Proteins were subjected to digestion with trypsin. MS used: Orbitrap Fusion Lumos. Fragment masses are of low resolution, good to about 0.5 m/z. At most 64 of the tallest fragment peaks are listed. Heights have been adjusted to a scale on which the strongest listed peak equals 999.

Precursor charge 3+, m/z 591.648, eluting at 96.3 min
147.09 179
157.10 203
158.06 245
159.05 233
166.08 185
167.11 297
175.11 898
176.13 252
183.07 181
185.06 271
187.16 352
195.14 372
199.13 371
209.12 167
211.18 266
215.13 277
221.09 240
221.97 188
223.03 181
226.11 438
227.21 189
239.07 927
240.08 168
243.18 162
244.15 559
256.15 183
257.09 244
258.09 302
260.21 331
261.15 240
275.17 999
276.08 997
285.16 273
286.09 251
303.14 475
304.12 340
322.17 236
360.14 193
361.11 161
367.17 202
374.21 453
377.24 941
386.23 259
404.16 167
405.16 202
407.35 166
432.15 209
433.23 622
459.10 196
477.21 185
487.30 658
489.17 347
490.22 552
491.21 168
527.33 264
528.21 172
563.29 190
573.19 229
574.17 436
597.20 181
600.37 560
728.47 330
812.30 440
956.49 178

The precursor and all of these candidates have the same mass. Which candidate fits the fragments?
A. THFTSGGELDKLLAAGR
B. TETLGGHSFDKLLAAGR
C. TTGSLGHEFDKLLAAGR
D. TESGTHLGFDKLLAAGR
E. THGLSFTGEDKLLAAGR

THFTSGGELDKLLAAGR, option A. The counts of b and y ions that match are 12 for A, 8 for B, 9 for C, 8 for D and 10 for E.

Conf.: 0.99
What each peak is: 157.10 (y(1)-H2O) | 158.06 (y(1)-NH3) | 175.11 (y(1)) | 211.18 (a(2)) | 215.13 (y(2)-NH3) | 221.09 (b(2)-H2O) | 239.07 (b(2)) | 244.15 (b(4) 2+ or y(5) 2+) | 285.16 (y(3)-H2O) | 303.14 (y(3)) | 374.21 (y(4)) | 386.23 (b(3)) | 487.30 (y(5)) | 574.17 (b(5)) | 600.37 (y(6)) | 728.47 (y(7)) | 956.49 (y(9))